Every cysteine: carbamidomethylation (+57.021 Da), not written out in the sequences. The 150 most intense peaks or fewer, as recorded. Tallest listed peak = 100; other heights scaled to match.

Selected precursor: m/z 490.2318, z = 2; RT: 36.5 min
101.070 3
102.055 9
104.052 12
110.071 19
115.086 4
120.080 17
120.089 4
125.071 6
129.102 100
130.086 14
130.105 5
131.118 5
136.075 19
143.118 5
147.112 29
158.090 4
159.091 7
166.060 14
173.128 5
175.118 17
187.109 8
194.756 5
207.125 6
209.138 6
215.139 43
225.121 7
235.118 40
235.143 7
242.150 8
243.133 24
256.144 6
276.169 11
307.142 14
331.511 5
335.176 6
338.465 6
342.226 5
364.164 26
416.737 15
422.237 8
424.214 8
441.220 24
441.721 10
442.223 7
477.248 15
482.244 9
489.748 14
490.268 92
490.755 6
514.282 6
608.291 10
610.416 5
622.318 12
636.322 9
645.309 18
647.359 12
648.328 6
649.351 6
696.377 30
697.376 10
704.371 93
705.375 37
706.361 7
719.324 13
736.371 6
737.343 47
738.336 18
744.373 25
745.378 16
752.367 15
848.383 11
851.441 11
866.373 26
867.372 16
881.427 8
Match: LEEMLGCK, probability 99%
PTMs: only the fixed ones
Formula: C40H70N10O14S2
Precursor mass error: -2.4 ppm
Share of listed intensity explained: 30%
Protein match: Dihydroxyacetone phosphate acyltransferase (GNPAT, O15228)
Taxon: Homo sapiens
Fragment annotation: 102.055: imm(E) | 104.052: imm(M) | 129.102: y1-H2O | 130.086: y1-NH3 | 130.105: y1-H2O isotope | 147.112: y1 | 215.139: a2 | 225.121: b2-H2O | 243.133: b2 | 307.142: y2 | 364.164: y3 | 477.248: y4 | 608.291: y5 | 719.324: y6-H2O | 866.373: y7 | 867.372: y7 isotope

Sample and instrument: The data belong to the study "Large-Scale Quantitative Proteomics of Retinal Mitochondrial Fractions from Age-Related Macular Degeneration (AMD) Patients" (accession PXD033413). Sampled organism(s): Homo sapiens. Experimental condition: material: retinal pigment epithelium, organelle-enriched fraction; clinical group: early AMD (Minnesota Grading System stage 2). Enzymatic digestion was performed using trypsin. The experiment used Orbitrap Fusion Lumos as its mass spectrometer.